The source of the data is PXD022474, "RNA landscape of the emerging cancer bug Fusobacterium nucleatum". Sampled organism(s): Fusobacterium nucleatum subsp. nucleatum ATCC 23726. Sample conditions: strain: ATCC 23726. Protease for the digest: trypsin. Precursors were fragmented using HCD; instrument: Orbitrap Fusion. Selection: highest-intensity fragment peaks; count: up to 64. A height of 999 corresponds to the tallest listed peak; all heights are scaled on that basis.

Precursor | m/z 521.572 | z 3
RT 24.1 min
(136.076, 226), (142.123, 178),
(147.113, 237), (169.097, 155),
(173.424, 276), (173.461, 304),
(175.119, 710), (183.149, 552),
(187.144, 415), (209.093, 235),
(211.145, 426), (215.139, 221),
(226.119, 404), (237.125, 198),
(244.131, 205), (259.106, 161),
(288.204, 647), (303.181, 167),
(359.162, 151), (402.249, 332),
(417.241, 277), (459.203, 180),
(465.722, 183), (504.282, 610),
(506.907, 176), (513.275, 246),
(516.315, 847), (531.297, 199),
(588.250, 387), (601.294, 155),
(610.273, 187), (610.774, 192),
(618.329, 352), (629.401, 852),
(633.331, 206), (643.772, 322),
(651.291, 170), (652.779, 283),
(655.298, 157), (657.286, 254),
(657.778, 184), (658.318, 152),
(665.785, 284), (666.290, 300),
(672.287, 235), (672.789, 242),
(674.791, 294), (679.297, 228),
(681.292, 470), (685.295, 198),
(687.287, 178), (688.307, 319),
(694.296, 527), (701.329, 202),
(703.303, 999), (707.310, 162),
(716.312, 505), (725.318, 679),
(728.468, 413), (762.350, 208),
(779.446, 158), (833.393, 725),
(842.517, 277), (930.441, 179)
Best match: ITEIYEGTSEVQR plus a calcium ion in place of two protons (+37.947 Da), site not determined, 90%
Organism: Fusobacterium nucleatum
Assignments: imm(Y) 136.076; y1 175.119; a2 187.144; b2 215.139; y2 303.181; y3 402.249; y4-H2O 513.275; y4 531.297; y5-NH3 601.294; y10 2+ 610.273; y10 2+ iso1 610.774; y5 618.329; y11-H2O 2+ 665.785; y11-NH3 2+ 666.290; y11 2+ 674.791; y12-H2O 2+ 716.312; y12 2+ 725.318